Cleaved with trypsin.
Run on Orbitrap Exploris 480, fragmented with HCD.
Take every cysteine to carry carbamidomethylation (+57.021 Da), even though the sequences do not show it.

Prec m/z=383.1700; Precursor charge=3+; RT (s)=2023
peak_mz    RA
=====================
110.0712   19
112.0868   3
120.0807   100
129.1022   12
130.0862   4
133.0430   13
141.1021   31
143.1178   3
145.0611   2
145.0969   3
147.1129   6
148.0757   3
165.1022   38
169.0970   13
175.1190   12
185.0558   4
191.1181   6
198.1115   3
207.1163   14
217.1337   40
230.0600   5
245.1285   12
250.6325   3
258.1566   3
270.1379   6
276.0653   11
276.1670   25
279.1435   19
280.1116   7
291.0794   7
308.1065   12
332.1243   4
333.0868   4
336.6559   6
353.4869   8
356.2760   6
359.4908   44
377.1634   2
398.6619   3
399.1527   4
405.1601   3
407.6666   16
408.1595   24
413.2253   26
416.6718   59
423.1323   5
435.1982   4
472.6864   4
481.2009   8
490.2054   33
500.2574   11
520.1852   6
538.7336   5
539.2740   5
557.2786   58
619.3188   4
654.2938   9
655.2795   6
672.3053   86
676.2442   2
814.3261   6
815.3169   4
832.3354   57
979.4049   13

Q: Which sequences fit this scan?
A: APFCDGSHTR (prob. 99%)

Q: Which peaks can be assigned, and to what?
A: 120.0807 F immonium, 672.3053 y6, 416.6718 y7++, 557.2786 y5, 832.3354 y7, 359.4908 y9+++, 217.1337 int. PF-CO, 490.2054 y8++, 141.1021 a2, 413.2253 y3, 276.1670 y2, 408.1595 y7-NH3++, 110.0712 H immonium, 279.1435 y5++, 407.6666 y7-H2O++, 207.1163 y3++, 133.0430 C(cam) immonium, 169.0970 b2, 979.4049 y8, 175.1190 y1, 308.1065 int. FC, 245.1285 int. PF, 276.0653 int. CD, 500.2574 y4, 654.2938 y6-H2O, 481.2009 y8-H2O++, 280.1116 int. FC-CO, 655.2795 y6-NH3, 814.3261 y7-H2O, 336.6559 y6++, 520.1852 int. PFCD, 270.1379 y5-H2O++, 539.2740 y5-H2O, 423.1323 int. FCD, 538.7336 y9++, 815.3169 y7-NH3, 333.0868 int. CDG, 198.1115 y3-H2O++, 250.6325 y4++, 112.0868 R-NH3 immonium, 258.1566 y2-H2O, 405.1601 int. PFC, 377.1634 p-H2O+++, 145.0611 int. GS